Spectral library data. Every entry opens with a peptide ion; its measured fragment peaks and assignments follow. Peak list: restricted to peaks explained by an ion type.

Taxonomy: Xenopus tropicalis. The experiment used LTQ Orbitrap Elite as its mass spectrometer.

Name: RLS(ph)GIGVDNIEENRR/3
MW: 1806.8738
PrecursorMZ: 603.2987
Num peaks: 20
157.107 2 y1-H2O+
175.119 17 y1+
223.133 15 y3++
230.076 3 int. DN
270.190 5 b2+
287.656 4 y4++
339.212 13 b3-H3PO4+
457.227 4 y7-NH3++
465.740 38 y7++
509.323 4 b5-H3PO4+
557.278 4 y4-NH3+
566.339 12 b6-H3PO4+
570.637 100 precursor-H3PO4+++
665.410 5 b7-H3PO4+
686.336 25 y12++
703.343 5 y5+
720.862 9 y13-H3PO4++
777.406 13 y14-H3PO4++
780.437 20 b8-H3PO4+
894.482 5 b9-H3PO4+
Conf.: 99%

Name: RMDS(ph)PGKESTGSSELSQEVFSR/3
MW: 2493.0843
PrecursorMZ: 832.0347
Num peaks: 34
171.077 3 int. ST-H2O
175.118 15 y1+
189.086 5 int. ST
262.149 6 y2+
288.149 7 b2+
392.187 5 y3-NH3+
403.175 34 b3+
409.219 28 y3+
442.207 6 b8-H3PO4++
472.196 99 b4-H3PO4+
482.190 7 b8-H2O++
491.197 15 b8++
508.289 23 y4+
626.274 19 b6-H3PO4+
637.330 25 y5+
716.311 5 b14-H3PO4++
716.814 5 b14-H3PO4++ isotope
724.249 15 b6+
754.362 8 b7-H3PO4+
765.392 24 y6+
799.373 7 precursor-H3PO4+++
799.711 15 precursor-H3PO4+++ isotope
852.425 100 y7+
962.964 16 y18++
963.454 19 y18++ isotope
965.502 55 y8+
1094.547 28 y9+
1181.583 32 y10+
1268.605 22 y11+
1325.620 40 y12+
1426.677 16 y13+
1513.706 17 y14+
1514.691 16 y14+ isotope
1642.766 5 y15+
Conf.: 99%

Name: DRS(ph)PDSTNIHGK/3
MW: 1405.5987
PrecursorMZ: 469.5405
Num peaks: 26
110.071 100 H immonium
112.087 4 R-NH3 immonium
129.102 68 y1-H2O+
130.086 12 y1-NH3+
147.113 15 y1+
195.087 14 int. HG
198.087 4 int. TN-H2O
204.134 27 y2+
216.098 4 int. TN
251.150 12 int. IH
255.107 5 b2-NH3+
272.135 14 b2+
323.180 4 y3-H2O+
341.154 12 b3-H3PO4+
341.193 38 y3+
365.192 5 int. NIH
378.702 5 y7++
438.208 16 b4-H3PO4+
439.133 15 b3+
454.276 16 y4+
551.288 5 y5-NH3+
553.235 16 b5-H3PO4+
568.321 26 y5+
651.208 25 b5+
669.365 5 y6+
720.230 12 b6-H2O+
Conf.: 99%